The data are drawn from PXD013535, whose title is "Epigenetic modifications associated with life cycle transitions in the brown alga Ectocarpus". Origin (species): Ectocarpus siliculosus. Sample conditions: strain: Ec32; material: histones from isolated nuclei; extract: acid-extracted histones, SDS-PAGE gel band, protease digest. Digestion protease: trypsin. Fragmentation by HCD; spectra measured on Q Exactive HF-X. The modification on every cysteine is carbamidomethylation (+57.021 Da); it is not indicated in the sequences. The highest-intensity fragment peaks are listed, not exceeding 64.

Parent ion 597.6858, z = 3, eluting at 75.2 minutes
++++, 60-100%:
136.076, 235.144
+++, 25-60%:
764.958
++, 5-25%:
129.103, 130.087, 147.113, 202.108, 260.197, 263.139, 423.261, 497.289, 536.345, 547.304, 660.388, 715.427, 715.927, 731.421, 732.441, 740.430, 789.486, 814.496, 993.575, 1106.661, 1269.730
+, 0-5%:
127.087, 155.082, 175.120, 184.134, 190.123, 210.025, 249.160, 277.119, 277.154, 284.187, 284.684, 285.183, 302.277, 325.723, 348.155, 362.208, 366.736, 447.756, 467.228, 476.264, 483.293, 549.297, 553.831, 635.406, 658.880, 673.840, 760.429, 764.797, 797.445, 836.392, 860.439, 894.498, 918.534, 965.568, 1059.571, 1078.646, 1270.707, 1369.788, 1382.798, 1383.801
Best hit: YVVLRELEGPVLYLK, secure, 99%
Modified residues: none
Theoretical neutral mass: 1790.0342 Da
Cleavages seen: 13 of 14
Observed mass: 1790.036 Da
Order not shown by the fragments: R5-E6
Peak identities: 127.087 int. GP-CO, 129.103 y1-H2O, 130.087 y1-NH3, 136.076 imm Y, 147.113 y1, 155.082 int. GP, 235.144 a2, 249.160 int. LY-CO, 260.197 y2, 263.139 b2, 277.154 int. LY, 362.208 b3, 366.736 y6 2+, 423.261 y3, 536.345 y4, 635.406 y5, 658.880 y11 2+, 715.427 y12 2+, 715.927 y12 2+ isotope, 732.441 a6, 760.429 b6, 764.958 y13 2+, 789.486 y7, 814.496 y14 2+, 918.534 y8